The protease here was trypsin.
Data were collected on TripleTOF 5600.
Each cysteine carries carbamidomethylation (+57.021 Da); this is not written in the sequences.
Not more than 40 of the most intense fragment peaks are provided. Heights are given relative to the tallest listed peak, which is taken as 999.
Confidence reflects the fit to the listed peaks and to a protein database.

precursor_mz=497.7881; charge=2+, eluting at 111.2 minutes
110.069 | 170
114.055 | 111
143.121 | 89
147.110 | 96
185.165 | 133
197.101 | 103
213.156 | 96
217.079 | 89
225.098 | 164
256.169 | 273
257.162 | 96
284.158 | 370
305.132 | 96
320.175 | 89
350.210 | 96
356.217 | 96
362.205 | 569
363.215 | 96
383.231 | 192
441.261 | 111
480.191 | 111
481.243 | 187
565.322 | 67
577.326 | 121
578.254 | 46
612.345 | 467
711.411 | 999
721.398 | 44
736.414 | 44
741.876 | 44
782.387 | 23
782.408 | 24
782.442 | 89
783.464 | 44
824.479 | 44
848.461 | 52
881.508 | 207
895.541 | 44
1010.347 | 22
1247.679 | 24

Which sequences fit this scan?
(ac)-AGLVIHSQK
Certainty: 98%
Competing matches: none in contention

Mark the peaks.
110.069: immonium H, 114.055: b1, 147.110: y1, 197.101: internal-HS-CO, 225.098: internal-HS, 256.169: a3, 257.162: y2-H2O, 284.158: b3, 356.217: y6^2, 362.205: y3, 383.231: b4, 441.261: y8^2, 481.243: y4-H2O, 612.345: y5, 711.411: y6, 848.461: b8, 881.508: y8

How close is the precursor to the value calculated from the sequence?
The theoretical m/z is 497.7876, which gives an error of +0.9 ppm.

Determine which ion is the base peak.
What appears at m/z 711.411 is y6, namely the last 6 residues (VIHSQK), charge 1+.

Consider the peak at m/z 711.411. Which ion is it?
The signal at m/z 711.411 corresponds to y6, namely the last 6 residues (VIHSQK), charge 1+.